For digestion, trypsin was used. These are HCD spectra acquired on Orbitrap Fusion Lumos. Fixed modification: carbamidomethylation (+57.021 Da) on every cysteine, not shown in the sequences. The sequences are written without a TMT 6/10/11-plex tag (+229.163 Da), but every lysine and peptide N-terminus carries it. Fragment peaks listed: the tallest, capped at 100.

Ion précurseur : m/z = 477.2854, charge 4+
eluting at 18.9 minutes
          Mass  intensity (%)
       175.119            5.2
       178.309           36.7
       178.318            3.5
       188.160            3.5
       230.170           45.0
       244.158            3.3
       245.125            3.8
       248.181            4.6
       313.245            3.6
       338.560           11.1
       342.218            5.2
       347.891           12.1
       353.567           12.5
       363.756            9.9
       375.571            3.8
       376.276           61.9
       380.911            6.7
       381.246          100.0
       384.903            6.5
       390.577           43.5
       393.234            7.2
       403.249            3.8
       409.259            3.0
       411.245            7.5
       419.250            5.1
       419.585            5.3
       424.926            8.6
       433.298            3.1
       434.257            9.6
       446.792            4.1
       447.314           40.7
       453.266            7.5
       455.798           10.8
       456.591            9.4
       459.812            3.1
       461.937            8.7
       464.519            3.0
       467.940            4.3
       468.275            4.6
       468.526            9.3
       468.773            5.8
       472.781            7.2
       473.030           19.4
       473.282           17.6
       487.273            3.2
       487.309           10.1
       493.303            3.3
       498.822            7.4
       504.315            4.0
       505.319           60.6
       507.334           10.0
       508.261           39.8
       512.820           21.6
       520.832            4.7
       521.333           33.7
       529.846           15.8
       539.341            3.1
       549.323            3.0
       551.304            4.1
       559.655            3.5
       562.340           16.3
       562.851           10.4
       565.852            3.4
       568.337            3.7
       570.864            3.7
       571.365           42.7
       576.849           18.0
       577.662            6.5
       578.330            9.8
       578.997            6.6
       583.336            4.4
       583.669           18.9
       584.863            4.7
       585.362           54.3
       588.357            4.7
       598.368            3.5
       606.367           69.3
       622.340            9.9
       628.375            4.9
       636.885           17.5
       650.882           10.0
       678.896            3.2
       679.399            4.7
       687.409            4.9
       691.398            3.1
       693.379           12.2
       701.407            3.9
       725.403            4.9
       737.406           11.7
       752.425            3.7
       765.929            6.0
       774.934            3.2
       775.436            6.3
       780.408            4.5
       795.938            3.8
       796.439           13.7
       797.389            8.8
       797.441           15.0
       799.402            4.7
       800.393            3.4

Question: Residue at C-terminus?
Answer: K, that is, lysine.

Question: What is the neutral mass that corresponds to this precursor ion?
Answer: The value is 1905.112 Da, the product of (m/z − 1.00728) and 4.

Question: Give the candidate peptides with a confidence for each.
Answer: KRPSNQMTEK
Posterior probability: 0.95

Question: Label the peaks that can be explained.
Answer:
230.17,cleaved tag
244.16,y2-18(2+)
347.89,b5(3+)
363.76,b2-17(2+)
376.28,y1
390.58,b6(3+)
434.26,b7(3+)
455.80,b4-17(2+)
467.94,b8(3+)
468.28,b8(3+)+i
472.78,prec-18(4+)
473.03,prec-17(4+)
473.28,prec-17(4+)+i
487.31,y2-18
505.32,y2
512.82,b5-17(2+)
521.33,b5(2+)
576.85,b6-17(2+)
585.36,b6(2+)
588.36,y3-18
606.37,y3
650.88,b7(2+)
701.41,b8(2+)
737.41,y4
765.93,b9(2+)
Further peaks fit a co-eluting peptide: SFSAASR, 2+, precursor 477.77. Ions: y1 175.12, b3 551.30, b4 622.34, b5 693.38, b6 780.41